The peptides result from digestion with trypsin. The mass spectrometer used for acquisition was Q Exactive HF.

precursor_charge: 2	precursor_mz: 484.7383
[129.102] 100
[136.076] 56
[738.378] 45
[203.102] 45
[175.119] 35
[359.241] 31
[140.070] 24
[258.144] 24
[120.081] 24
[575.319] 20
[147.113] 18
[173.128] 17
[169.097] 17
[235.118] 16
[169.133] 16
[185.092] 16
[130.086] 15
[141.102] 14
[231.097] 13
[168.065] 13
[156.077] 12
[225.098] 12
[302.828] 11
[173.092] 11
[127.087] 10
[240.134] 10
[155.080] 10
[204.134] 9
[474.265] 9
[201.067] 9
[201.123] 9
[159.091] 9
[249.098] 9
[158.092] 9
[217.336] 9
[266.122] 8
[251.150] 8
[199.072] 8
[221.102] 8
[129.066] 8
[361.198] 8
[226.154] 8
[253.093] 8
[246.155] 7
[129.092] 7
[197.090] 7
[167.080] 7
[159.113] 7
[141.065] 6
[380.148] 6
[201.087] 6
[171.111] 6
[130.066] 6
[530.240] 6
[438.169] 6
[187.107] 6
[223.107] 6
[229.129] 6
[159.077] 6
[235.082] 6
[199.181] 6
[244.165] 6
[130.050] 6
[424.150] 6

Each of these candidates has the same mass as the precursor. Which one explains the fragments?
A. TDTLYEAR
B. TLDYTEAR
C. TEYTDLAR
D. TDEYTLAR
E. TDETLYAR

The answer is C. b and y ions matched in the spectrum: 2 for A, 2 for B, 7 for C, 3 for D and 2 for E.

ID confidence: confident, 99%
Peak labels: Imm-Y (136.076), y6 (738.378), a2 (203.102), y1 (175.119), y3 (359.241), y5 (575.319), b2 (231.097), y4 (474.265), y1-NH3 (158.092), y2 (246.155), internal-YTD (380.148), y2-NH3 (229.129)